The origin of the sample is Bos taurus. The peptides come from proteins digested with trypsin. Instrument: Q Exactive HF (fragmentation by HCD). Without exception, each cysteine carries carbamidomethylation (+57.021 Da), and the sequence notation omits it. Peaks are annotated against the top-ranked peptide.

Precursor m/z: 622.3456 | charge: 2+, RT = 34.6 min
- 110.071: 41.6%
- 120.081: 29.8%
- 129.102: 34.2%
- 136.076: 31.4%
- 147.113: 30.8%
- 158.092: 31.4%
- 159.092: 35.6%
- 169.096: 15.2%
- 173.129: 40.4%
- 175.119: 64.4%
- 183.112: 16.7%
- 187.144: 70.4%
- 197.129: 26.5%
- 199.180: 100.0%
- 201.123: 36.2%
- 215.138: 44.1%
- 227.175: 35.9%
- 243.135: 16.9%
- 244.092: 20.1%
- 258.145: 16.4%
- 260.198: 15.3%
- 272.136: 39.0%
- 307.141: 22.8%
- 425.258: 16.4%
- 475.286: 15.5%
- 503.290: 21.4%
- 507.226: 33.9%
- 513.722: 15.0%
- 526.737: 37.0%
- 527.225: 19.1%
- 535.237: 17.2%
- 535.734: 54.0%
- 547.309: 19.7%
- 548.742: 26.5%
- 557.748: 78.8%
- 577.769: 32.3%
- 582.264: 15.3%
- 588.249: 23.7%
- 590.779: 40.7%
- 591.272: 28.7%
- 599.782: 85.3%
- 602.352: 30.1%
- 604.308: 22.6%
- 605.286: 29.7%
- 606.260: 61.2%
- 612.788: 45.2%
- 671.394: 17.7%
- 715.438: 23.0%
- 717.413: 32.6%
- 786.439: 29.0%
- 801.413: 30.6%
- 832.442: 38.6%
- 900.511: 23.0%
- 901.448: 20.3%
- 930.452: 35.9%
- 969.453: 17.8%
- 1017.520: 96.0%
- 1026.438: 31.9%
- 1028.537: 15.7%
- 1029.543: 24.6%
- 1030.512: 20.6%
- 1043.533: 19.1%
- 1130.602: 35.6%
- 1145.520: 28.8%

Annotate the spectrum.
147.113 y1 +K; 260.198 y2 +L; 503.290 y4 +EN; 602.352 y5 +V; 715.438 y6 +I; 900.511 y8 +NA; 1029.543 y9 +E; 1130.602 y10 +T; 215.138 b2 +IT; 129.102 y1-H2O; 197.129 b2-H2O; 187.144 a2

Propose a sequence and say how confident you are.
ITENAIVENLK (0.99)

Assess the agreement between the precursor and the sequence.
With a calculated m/z of 622.3483, the error comes to -4.3 ppm.